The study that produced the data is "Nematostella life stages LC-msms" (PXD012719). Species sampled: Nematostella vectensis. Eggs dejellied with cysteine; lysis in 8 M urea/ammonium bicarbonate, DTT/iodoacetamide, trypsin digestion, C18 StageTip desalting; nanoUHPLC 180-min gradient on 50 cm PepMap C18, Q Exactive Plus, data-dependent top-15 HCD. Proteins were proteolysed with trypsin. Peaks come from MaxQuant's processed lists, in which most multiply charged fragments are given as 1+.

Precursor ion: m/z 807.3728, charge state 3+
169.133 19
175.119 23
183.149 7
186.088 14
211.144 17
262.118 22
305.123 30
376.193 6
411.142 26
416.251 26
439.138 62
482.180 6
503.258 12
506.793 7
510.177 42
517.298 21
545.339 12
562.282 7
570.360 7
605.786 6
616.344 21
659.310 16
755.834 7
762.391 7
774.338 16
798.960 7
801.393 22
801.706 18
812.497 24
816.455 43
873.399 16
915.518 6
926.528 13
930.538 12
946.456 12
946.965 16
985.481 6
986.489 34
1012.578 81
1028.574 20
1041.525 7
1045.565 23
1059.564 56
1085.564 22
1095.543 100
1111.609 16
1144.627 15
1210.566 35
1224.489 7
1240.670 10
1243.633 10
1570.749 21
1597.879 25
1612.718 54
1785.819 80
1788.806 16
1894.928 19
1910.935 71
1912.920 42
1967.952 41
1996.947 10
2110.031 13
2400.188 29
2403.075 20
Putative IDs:
#1 C(pyrocam)GTHAPGWM(ox)VGAHPTVAQGMVTR | 0.20
#2 C(pyrocam)GTHAP(ox)GWMVGAHPTVAQGMVTR | 0.15
Positional isomers that this scan does not fully resolve.
Precursor neutral mass: 2419.097 Da
Peak annotations (first sequence): 175.12 (y1); 411.14 (a4); 439.14 (b4); 482.18 (a5); 510.18 (b5); 762.39 (y7); 801.71 (parent-NH3(3+)); 946.97 (y18-H2O(2+)); 1059.56 (y10); 1224.49 (b12); 1910.94 (y18)